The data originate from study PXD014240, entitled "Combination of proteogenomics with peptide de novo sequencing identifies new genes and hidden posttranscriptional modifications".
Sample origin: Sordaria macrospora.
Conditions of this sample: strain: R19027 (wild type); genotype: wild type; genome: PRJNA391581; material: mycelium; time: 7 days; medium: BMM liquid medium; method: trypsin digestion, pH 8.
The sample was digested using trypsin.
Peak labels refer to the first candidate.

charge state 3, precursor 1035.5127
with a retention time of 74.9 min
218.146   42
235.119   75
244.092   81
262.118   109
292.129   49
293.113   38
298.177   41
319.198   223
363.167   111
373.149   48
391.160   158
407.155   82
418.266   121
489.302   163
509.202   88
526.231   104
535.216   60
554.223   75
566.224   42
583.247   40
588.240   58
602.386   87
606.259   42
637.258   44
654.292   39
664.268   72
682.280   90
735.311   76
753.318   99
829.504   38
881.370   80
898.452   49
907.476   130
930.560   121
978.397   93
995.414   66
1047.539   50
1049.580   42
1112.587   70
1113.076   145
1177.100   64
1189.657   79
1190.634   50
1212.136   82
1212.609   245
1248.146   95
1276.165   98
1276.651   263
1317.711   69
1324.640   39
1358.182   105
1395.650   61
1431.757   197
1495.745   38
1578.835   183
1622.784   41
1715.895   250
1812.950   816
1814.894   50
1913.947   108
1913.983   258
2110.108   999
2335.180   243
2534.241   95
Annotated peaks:
218.146 y2
235.119 int PH
244.092 int GGE
262.118 b3
292.129 int YGA
293.113 int EY
298.177 int PVT
319.198 y3
363.167 a4
373.149 b4-H2O
391.160 b4
407.155 int GGEY
418.266 y4
489.302 y5
526.231 a5
554.223 b5
602.386 y6
664.268 b7-H2O
682.280 b7
735.311 b8-H2O
753.318 b8
829.504 y8
881.370 b9
898.452 y16-NH3++
930.560 y9
978.397 b10-NH3
995.414 b10
1112.587 y20++
1189.657 y11
1212.136 y22++
1276.165 y24++
1317.711 y12
1431.757 y13
1578.835 y14
1715.895 y15
1812.950 y16
1913.983 y17
2110.108 y19
2335.180 y21-NH3
2534.241 y24-NH3
Call: FGGEYGAAQNPVTPHFNQC(+57.02)VTNLLAVTAK (99%)
Theoretical neutral mass: 3103.5186 Da
Explained intensity: 75%
Bonds covered: 21 of 28
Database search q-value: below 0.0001
Protein: Importin-95 (SMACR_05454, A0A8S8ZI08)
Organism: Sordaria macrospora
Order not shown by the fragments: F1-G3, G6-A7, P11-V12, C19-V20, N22-L23, A28-K29